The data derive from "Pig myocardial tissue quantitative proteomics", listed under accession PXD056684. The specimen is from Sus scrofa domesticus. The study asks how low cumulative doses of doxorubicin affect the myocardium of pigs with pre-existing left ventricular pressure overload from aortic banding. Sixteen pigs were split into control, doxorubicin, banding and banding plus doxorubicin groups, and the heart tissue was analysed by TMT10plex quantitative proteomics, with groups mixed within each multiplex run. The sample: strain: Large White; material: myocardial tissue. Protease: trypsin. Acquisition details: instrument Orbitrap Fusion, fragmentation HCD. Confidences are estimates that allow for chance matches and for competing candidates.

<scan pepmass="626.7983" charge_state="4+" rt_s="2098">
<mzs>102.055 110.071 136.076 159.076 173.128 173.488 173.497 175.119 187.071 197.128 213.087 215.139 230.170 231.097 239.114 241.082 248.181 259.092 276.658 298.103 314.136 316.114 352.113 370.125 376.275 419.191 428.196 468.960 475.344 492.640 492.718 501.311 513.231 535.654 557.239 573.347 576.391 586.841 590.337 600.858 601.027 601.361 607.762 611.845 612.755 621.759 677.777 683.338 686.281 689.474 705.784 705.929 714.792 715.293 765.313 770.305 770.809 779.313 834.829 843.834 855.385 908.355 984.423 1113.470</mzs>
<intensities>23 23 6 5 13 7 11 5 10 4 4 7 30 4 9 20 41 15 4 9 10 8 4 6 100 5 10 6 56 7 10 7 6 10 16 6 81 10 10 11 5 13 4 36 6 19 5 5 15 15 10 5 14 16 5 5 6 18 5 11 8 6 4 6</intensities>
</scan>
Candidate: HTHHGLGDEEEEGEEEITVK[+229.1629]
Probability correct: 99%
Elemental formula: C102[13C]4H163N28[15N]O41; Theoretical neutral mass: 2503.1666 Da; Precursor mass error: -1.0 ppm; Explained intensity: 71%; Bonds covered: 15 of 19; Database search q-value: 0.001; Observed mass: 2503.164 Da; Order not fixed by the main ion series: H1-T2, G5-L6, G7-D8
Explained peaks:
  376.28 y1 +K[+229.1629]
  475.34 y2 +V
  576.39 y3 +T
  689.47 y4 +I
  239.11 b2 +HT
  513.23 b4 +HH
  683.34 b6 +GL
  855.39 b8 +GD
  428.20 b8^2
  984.42 b9 +E
  492.72 b9^2
  1113.47 b10 +E
  557.24 b10^2
  621.76 b11^2 +E
  686.28 b12^2 +E
  714.79 b13^2 +G
  779.31 b14^2 +E
  843.83 b15^2 +E
  908.36 b16^2 +E
  419.19 b8-H2O^2
  612.76 b11-H2O^2
  705.78 b13-H2O^2
  770.31 b14-H2O^2
  834.83 b15-H2O^2
  159.08 EG-CO internal
  187.07 EG internal
  197.13 IT-H2O internal
  215.14 IT internal
  231.10 EE-CO internal
  241.08 EE-H2O internal
  259.09 EE internal
  298.10 EEG-H2O internal
  316.11 EEG internal
  102.06 E immonium
  110.07 H immonium
  230.17 whole tag
  715.29 b13^2 13C
  770.81 b14-H2O^2 13C